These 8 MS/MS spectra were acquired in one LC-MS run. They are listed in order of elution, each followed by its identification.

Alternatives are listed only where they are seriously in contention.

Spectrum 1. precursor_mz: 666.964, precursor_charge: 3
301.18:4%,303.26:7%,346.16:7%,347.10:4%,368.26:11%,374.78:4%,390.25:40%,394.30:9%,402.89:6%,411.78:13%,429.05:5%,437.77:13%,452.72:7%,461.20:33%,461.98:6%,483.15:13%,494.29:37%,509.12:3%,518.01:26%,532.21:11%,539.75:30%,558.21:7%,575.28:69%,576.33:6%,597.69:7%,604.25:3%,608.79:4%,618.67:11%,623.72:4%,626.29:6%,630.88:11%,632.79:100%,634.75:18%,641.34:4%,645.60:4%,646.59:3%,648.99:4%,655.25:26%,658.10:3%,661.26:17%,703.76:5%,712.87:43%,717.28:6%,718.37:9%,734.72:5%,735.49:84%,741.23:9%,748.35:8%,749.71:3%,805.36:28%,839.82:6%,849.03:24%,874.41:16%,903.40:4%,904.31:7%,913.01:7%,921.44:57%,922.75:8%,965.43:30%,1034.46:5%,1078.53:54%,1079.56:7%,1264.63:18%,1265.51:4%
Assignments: [(303.26, "y2 +QR"), (390.25, "y3 +S"), (575.28, "y5 +GQ"), (735.49, "y6 +C[Carbamidomethyl]"), (368.26, "y6 2+"), (921.44, "y7 +W"), (1034.46, "y8 +L"), (518.01, "y8 2+"), (597.69, "y9 2+ +C[Carbamidomethyl]"), (626.29, "y10 2+ +G"), (301.18, "b1 +[TMT6plex]-A"), (532.21, "b3 +C[Carbamidomethyl]A"), (748.35, "b5 +ES"), (965.43, "b7 +GC[Carbamidomethyl]"), (483.15, "b7 2+"), (1078.53, "b8 +L"), (539.75, "b8 2+"), (1264.63, "b9 +W"), (632.79, "b9 2+"), (712.87, "b10 2+ +C[Carbamidomethyl]"), (741.23, "b11 2+ +G"), (849.03, "b13 2+ +QS"), (913.01, "b14 2+ +Q"), (717.28, "y6-H2O"), (718.37, "y6-NH3"), (903.40, "y7-H2O"), (839.82, "b13-H2O 2+"), (461.20, "y7 2+ or b2"), (805.36, "b6 or b12 2+"), (576.33, "y5 iso1"), (1079.56, "b8 iso1"), (1265.51, "b9 iso1")]
Shortlist:
1) [TMT6plex]-AC[Carbamidomethyl]AESGC[Carbamidomethyl]LWC[Carbamidomethyl]GQSQR, 99%
Molecular formula: C77[13C]4H128N25[15N]O27S3
Explained intensity: 73%
Observed mass: 1997.870 Da

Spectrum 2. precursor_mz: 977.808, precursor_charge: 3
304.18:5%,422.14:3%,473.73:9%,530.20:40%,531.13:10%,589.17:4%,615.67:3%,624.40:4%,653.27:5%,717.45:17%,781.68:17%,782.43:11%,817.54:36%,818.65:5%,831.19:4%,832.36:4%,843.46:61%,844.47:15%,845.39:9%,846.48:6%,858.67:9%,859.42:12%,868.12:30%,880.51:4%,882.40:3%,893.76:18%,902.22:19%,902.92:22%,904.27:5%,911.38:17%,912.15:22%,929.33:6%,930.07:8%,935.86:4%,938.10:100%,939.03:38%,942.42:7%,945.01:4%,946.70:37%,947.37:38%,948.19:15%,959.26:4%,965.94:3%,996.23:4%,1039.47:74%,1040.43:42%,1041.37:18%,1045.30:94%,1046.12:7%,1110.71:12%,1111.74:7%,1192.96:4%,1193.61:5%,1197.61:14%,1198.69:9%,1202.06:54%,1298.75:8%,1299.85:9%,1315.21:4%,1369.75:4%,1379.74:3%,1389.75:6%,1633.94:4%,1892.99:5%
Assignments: [(304.18, "y2 +ER"), (530.20, "y4 +PE"), (843.46, "y7 +PTD"), (942.42, "y8 +V"), (1039.47, "y9 +P"), (1110.71, "y10 +A"), (1197.61, "y11 +S"), (1298.75, "y12 +T"), (1369.75, "y13 +A"), (946.70, "b4"), (473.73, "b4 2+"), (589.17, "b6 2+ +ET"), (624.40, "b7 2+ +A"), (717.45, "b9 2+ +GE"), (1633.94, "b11 +EA"), (817.54, "b11 2+"), (868.12, "b12 2+ +T"), (911.38, "b13 2+ +S"), (1892.99, "b14 +A"), (947.37, "b14 2+"), (1045.30, "b16 2+ +PV"), (1202.06, "b19 2+ +PTD"), (938.10, "b14-H2O 2+"), (859.42, "b12-NH3 2+ or b12-H2O 2+"), (902.92, "b13-H2O 2+ or b13-NH3 2+"), (531.13, "y4 iso1"), (844.47, "y7 iso1"), (1040.43, "y9 iso1"), (1111.74, "y10 iso1"), (1198.69, "y11 iso1")]
Shortlist:
1) [TMT6plex]-K[TMT6plex]EDDETAGEEATSAPVPTDPEER, 99%
Molecular formula: C116[13C]8H197N29[15N]2O50
Explained intensity: 73%
Observed mass: 2930.402 Da

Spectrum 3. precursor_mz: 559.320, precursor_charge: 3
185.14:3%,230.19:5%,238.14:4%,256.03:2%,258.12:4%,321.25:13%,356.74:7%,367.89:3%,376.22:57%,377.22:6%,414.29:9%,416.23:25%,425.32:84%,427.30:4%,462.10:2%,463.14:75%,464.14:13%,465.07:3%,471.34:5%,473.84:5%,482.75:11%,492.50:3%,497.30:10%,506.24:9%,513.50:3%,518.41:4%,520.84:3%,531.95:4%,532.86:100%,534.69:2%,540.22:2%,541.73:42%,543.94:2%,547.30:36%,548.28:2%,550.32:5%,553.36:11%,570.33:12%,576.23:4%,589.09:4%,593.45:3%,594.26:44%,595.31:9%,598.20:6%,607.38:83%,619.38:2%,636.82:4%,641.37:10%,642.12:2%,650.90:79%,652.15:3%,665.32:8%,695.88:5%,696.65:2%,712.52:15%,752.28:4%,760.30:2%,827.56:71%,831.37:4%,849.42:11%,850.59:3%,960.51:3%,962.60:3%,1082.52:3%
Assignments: [(376.22, "y1 +K[TMT6plex]"), (594.26, "y3 +MS"), (665.32, "y4 +A"), (752.28, "y5 +S"), (849.42, "y6 +P"), (425.32, "y6 2+"), (482.75, "y7 2+ +D"), (518.41, "y8 2+ +A"), (471.34, "b3 +[TMT6plex]-AAV"), (570.33, "b4 +V"), (641.37, "b5 +A"), (321.25, "b5 2+"), (712.52, "b6 +A"), (356.74, "b6 2+"), (827.56, "b7 +D"), (414.29, "b7 2+"), (506.24, "b9 2+ +PS"), (1082.52, "b10 +A"), (541.73, "b10 2+"), (607.38, "b11 2+ +M"), (650.90, "b12 2+ +S"), (831.37, "y6-H2O"), (416.23, "y6-H2O 2+"), (497.30, "b9-H2O 2+"), (532.86, "b10-H2O 2+"), (463.14, "y2 or b8 2+"), (553.36, "parent-H2O 3+"), (377.22, "y1 iso1"), (595.31, "y3 iso1"), (850.59, "y6 iso1")]
Shortlist:
1) [TMT6plex]-AAVVAADPSAMSK[TMT6plex], 99%
Molecular formula: C67[13C]8H128N16[15N]2O22S
Explained intensity: 84%
Observed mass: 1674.938 Da

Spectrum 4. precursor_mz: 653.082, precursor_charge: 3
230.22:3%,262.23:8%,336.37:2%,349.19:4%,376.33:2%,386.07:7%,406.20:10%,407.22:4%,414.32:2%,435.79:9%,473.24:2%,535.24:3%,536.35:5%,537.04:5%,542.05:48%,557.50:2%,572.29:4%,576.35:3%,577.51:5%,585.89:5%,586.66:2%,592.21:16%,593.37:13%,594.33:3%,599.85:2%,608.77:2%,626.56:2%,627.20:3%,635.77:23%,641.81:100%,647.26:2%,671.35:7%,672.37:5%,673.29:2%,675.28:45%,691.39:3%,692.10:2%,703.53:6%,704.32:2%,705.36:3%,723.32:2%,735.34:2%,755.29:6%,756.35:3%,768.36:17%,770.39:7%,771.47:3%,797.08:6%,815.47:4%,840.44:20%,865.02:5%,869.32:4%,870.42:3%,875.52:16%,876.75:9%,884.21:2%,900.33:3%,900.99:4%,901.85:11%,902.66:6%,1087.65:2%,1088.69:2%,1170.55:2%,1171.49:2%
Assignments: [(576.35, "y3 +SLK[TMT6plex]"), (705.36, "y4 +E"), (875.52, "y6 +AV"), (1087.65, "y8 +PD"), (435.79, "b4 2+"), (542.05, "b6 2+ +PD"), (577.51, "b7 2+ +A"), (627.20, "b8 2+ +V"), (691.39, "b9 2+ +E"), (1088.69, "y8 iso1")]
Shortlist:
1) [TMT6plex]-VALK[TMT6plex]PDAVESLK[TMT6plex], 98%
Molecular formula: C81[13C]12H160N17[15N]3O24
Explained intensity: 18%
Observed mass: 1956.224 Da

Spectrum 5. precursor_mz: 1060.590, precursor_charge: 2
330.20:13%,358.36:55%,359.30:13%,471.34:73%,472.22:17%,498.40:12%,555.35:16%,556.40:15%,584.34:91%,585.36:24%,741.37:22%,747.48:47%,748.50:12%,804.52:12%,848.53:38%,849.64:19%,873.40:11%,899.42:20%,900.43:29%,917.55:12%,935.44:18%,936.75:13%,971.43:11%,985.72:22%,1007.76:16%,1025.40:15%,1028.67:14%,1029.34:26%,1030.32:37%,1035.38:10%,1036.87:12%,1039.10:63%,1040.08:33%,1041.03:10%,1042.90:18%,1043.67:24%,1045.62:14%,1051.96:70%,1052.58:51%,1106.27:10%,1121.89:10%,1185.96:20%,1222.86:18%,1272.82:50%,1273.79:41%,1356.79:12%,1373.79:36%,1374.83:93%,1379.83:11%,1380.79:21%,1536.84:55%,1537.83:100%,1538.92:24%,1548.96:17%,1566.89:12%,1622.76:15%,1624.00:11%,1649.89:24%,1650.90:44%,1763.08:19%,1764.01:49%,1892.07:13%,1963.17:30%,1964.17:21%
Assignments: [(498.40, "y4"), (555.35, "y5 +G"), (741.37, "y6 +W"), (899.42, "y8 +GT"), (1272.82, "y12"), (1373.79, "y13 +T"), (1536.84, "y14 +Y"), (1649.89, "y15 +L"), (1763.08, "y16 +L"), (358.36, "b1 +[TMT6plex]-Q"), (471.34, "b2 +L"), (584.34, "b3 +L"), (747.48, "b4 +Y"), (848.53, "b5 +T"), (935.44, "b6 +S"), (1379.83, "b11"), (1622.76, "b13 +WG"), (1356.79, "y13-NH3"), (917.55, "b6-H2O"), (1045.62, "b7-H2O"), (330.20, "a1"), (1051.96, "parent-H2O 2+"), (359.30, "b1 iso1"), (472.22, "b2 iso1"), (585.36, "b3 iso1"), (748.50, "b4 iso1"), (849.64, "b5 iso1"), (1273.79, "y12 iso1")]
Shortlist:
1) [TMT6plex]-QLLYTSQGTGTWGPLLR, 99%
Molecular formula: C94[13C]4H155N24[15N]O27
Explained intensity: 48%
Observed mass: 2119.165 Da

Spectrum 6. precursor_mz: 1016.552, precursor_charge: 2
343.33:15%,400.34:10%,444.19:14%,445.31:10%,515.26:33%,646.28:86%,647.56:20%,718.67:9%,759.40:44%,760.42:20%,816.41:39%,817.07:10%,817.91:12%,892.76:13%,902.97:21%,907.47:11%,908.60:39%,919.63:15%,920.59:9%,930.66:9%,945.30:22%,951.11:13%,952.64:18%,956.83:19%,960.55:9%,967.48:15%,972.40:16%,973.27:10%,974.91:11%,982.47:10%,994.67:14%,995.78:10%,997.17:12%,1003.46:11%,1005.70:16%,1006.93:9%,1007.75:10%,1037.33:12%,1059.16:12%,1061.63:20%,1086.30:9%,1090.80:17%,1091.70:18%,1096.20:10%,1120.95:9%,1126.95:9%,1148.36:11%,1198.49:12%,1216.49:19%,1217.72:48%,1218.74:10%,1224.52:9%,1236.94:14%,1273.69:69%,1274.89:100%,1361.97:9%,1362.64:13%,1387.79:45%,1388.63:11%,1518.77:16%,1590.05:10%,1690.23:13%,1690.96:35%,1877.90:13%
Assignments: [(972.40, "y9"), (1216.49, "y11 +PF"), (1273.69, "y12 +G"), (343.33, "b1 +[TMT6plex]-I"), (444.19, "b2 +T"), (515.26, "b3 +A"), (646.28, "b4 +M"), (759.40, "b5 +I"), (816.41, "b6 +G"), (1198.49, "y11-H2O"), (1007.75, "parent-H2O 2+"), (760.42, "b5 iso1"), (973.27, "y9 iso1")]
Shortlist:
1) [TMT6plex]-ITAMIGPFPAEMLAQGR, 90%
Molecular formula: C88[13C]4H151N22[15N]O24S2
Explained intensity: 31%
Observed mass: 2031.089 Da

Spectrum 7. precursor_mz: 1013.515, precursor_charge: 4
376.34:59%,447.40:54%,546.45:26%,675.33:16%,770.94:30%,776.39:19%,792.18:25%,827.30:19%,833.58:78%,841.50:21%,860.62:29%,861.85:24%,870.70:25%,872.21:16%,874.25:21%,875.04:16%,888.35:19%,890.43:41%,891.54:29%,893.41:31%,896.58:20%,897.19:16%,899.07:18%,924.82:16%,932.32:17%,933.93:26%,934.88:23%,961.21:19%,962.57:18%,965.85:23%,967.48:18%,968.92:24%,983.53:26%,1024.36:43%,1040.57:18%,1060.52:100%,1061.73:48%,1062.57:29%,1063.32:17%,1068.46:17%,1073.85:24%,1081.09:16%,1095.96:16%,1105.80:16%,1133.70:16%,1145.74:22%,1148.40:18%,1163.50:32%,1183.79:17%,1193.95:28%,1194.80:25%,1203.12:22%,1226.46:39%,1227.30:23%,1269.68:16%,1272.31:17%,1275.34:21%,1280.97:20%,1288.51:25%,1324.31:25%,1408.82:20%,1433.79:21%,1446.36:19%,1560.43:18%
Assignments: [(376.34, "y1 +K[TMT6plex]"), (447.40, "y2 +A"), (546.45, "y3 +V"), (776.39, "y5 +TE"), (833.58, "y6 +G"), (1280.97, "y24 2+"), (890.43, "b6"), (1060.52, "b8 +AV"), (967.48, "b18 2+"), (1024.36, "b19 2+ +L"), (1081.09, "b20 2+ +N"), (1145.74, "b21 2+ +E"), (1133.70, "a9"), (675.33, "y4 or b4-NH3"), (891.54, "b6 iso1")]
Shortlist:
1) [TMT6plex]-AM[Oxidation]DEVVAVTGDGTNDAAALNEADVGLAMGITGTEVAK[TMT6plex], 90%
Molecular formula: C164[13C]8H286N42[15N]2O63S2
Explained intensity: 34%
Observed mass: 4050.031 Da

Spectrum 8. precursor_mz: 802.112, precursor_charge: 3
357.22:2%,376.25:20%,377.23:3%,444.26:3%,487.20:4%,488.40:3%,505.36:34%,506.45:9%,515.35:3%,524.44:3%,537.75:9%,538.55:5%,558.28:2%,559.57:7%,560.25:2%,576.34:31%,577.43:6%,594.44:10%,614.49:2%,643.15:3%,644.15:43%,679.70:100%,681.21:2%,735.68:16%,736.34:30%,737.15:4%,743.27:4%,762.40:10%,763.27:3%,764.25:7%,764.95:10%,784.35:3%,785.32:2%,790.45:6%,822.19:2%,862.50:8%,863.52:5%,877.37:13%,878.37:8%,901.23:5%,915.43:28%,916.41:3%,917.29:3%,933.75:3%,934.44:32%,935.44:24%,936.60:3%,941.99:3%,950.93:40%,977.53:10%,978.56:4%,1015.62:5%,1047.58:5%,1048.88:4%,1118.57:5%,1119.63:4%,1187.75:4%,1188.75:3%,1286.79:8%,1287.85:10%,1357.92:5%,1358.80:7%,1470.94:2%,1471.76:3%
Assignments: [(376.25, "y1 +K[TMT6plex]"), (505.36, "y2 +E"), (576.34, "y3 +A"), (762.40, "y4 +W"), (877.37, "y5 +D"), (934.44, "y6 +G"), (1047.58, "y7 +I"), (524.44, "y7 2+"), (1118.57, "y8 +A"), (444.26, "b2 +[TMT6plex]-VD"), (862.50, "b6"), (977.53, "b7 +D"), (537.75, "b8 2+ +P"), (1187.75, "b9 +L"), (594.44, "b9 2+"), (1286.79, "b10 +V"), (644.15, "b10 2+"), (679.70, "b11 2+ +A"), (1470.94, "b12 +I"), (736.34, "b12 2+"), (915.43, "b15 2+ +GDW"), (950.93, "b16 2+ +A"), (487.20, "y2-H2O"), (558.28, "y3-H2O"), (377.23, "y1 iso1"), (506.45, "y2 iso1"), (577.43, "y3 iso1"), (763.27, "y4 iso1"), (863.52, "b6 iso1"), (878.37, "y5 iso1"), (935.44, "y6 iso1"), (978.56, "b7 iso1"), (1119.63, "y8 iso1"), (1188.75, "b9 iso1")]
Shortlist:
1) [TMT6plex]-VDGTFIDPLVAIGDWAEK[TMT6plex], 99%
Molecular formula: C106[13C]8H176N22[15N]2O32
Explained intensity: 79%
Observed mass: 2403.314 Da

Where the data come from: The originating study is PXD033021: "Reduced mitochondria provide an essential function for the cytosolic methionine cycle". The analysed material came from Paratrimastix pyriformis. The sample: material: cells; tmt channels: differential centrifugation subcellular fractions (LOPIT). The proteins underwent trypsin digestion. Acquisition details: instrument Orbitrap Fusion, fragmentation CID. MS2 resolution: low (0.5 m/z tolerance).